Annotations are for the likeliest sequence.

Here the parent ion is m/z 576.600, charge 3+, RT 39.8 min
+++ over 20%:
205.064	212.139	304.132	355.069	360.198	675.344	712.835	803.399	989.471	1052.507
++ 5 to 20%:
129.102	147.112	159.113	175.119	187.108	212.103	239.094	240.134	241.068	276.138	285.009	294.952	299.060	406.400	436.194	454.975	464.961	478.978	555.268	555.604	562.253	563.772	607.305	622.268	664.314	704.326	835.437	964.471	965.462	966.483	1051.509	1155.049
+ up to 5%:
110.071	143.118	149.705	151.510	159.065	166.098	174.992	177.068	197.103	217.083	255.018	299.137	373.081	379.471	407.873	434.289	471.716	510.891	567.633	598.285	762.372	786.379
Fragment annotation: y1+ +R = 175.12; y3+ +AN = 360.20; y5+ +SD = 562.25; y6+ +L = 675.34; y7+ +Q = 803.40; y8+ +W = 989.47; y9++ +H = 563.77; y11++ +NS = 664.31; y12++ +P = 712.84; y13++ +V = 762.37; b2+ +M(+15.99)G = 205.06; b3+ +V = 304.13; y7-NH3+ = 786.38; y10-H2O++ = 598.29; y12-NH3++ = 704.33; b3-CH4SO+ = 240.13; a2+ = 177.07; a3+ = 276.14; precursor-CH4SO+++ = 555.27; PN internal = 212.10; PNS internal = 299.14; PNSH internal = 436.19; PNSHW internal = 622.27; immonium H = 110.07; precursor-CH4SO+++ 13C = 555.60
Top candidate: M(+15.99)GVPNSHWQLSDANR
Est. probability: 99%
Next best: -
Matched intensity: 56%
Source protein: Phosphatidylinositol-3,5-bisphosphate 3-phosphatase MTMR6 (MTMR6, Q9Y217)
Precursor neutral mass: 1726.778 Da
Order taken from the database: M1-G2, N5-S6, S11-D12, A13-N14

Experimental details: organism=Homo sapiens. The proteins were cleaved with trypsin. The fragmentation method was HCD.